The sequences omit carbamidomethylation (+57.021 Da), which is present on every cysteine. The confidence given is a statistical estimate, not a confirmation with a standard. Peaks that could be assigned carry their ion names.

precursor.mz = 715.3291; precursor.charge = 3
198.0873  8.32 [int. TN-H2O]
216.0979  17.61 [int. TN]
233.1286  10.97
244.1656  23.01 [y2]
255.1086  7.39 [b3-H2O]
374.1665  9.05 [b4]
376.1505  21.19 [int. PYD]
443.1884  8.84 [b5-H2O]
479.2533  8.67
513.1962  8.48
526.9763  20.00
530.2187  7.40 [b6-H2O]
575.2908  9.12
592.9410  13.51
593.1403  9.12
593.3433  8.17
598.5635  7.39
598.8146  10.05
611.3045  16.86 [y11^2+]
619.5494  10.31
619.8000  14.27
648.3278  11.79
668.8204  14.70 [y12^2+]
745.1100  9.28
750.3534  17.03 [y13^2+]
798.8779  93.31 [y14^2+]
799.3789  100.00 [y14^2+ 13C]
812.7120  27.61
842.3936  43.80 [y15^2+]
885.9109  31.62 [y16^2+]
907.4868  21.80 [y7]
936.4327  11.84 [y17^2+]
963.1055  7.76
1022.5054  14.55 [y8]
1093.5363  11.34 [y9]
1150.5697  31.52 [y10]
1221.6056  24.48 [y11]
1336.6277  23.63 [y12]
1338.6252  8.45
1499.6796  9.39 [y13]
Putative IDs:
* GTNTSSPYDAGADYLRACPK (almost certain)
Formula: C90H138N26O33S; Bonds covered: 12 of 19; From protein: Zinc finger protein 280C (ZNF280C, Q8ND82); Protein positions: 222-241

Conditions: Sample organism: Homo sapiens. Sample details: strain: U2OS; treatment: untreated; time: 0 h; extract: His10-SUMO-2 conjugate purification (denaturing). The digestion used trypsin. Fragment ions were generated by HCD.